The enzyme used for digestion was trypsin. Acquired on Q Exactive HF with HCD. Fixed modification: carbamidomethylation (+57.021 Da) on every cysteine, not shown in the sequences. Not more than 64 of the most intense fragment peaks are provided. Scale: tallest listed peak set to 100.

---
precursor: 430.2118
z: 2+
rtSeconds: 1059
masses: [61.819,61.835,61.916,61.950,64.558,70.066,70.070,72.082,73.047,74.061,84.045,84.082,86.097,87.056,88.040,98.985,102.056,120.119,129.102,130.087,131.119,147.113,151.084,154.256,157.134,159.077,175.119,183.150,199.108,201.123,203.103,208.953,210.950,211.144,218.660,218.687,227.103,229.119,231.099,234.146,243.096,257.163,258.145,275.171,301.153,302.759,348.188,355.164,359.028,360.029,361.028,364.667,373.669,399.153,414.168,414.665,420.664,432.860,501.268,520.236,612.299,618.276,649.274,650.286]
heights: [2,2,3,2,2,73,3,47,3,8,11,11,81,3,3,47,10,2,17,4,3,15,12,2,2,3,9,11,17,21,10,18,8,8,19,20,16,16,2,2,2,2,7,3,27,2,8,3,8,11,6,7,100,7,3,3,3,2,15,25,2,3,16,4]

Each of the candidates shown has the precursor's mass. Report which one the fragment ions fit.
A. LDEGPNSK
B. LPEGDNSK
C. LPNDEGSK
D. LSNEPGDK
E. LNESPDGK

B. Match counts for b and y ions: 5 for A, 7 for B, 5 for C, 3 for D and 2 for E.

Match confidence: confident
Interpreted peaks: 147.113 [y1] | 234.146 [y2] | 348.188 [y3] | 520.236 [y5] | 649.274 [y6] | 373.669 [y7++] | 211.144 [b2] | 129.102 [y1-H2O] | 130.087 [y1-NH3] | 364.667 [y7-H2O++] | 183.150 [a2] | 199.108 [int PE-CO] | 227.103 [int PE] | 399.153 [int PEGD] | 70.066 [imm. P] | 84.045 [imm. E-H2O] | 84.082 [imm. K-NH3] | 86.097 [imm. L/I] | 87.056 [imm. N] | 88.040 [imm. D] | 102.056 [imm. E]